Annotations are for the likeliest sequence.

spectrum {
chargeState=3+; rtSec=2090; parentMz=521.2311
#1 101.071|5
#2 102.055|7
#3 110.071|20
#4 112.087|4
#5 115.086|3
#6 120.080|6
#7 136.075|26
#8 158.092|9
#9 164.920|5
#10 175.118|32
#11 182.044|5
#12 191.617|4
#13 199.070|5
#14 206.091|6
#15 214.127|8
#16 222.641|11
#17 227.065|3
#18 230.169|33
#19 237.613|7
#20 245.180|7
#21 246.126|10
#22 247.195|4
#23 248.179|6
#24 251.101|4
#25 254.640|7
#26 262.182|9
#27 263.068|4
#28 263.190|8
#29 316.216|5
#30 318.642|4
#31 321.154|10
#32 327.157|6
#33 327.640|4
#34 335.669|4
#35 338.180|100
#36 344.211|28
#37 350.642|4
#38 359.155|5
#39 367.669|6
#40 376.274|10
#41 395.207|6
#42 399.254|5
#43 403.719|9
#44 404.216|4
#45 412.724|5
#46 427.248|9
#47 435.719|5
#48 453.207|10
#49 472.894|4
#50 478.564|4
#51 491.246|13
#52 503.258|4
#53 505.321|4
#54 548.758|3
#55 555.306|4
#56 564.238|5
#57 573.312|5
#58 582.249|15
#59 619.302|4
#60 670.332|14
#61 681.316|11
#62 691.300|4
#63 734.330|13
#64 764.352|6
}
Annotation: y1 +R 175.118; y2 +Y 338.180; y3 +D 453.207; y4 +E 582.249; y5 +V 681.316; b1 +[TMT6plex]-N 344.211; b2 +M[Oxidation] 491.246; b3 +Q 619.302; b4 +D 734.330; y1-NH3 158.092; y2-NH3 321.154; y4-H2O 564.238; y6-CH4SO 764.352; b2-CH4SO 427.248; b3-CH4SO 555.306; b4-CH4SO 670.332; a1 316.216; internal-DM[Oxidation] 263.068; Imm-Q 101.071; Imm-E 102.055; Imm-R-NH3 112.087; Imm-Y 136.075; cleaved tag 230.169
Suggested sequence: [TMT6plex]-NM[Oxidation]QDM[Oxidation]VEDYR 99%
PTMs: a TMT 6/10/11-plex tag on the N-terminus, oxidation on M2 and oxidation on M5
Chemical formula: C60[13C]4H101N16[15N]O24S2
Calculated monoisotopic mass: 1560.6751 Da
Share of listed intensity explained: 60%
Cleavages seen: 9 of 9
Taxon: Homo sapiens
Observed mass: 1560.671 Da

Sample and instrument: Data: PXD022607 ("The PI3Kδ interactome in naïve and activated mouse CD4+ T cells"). Sample origin: Mus musculus. Sample details: material: CD4+ T cell blasts; extract: streptavidin affinity purification; mixed: p110δ-AviTag vs control pull-down, unstimulated vs TCR-stimulated. The proteins underwent trypsin digestion. Which instrument and fragmentation? Q Exactive Plus and HCD.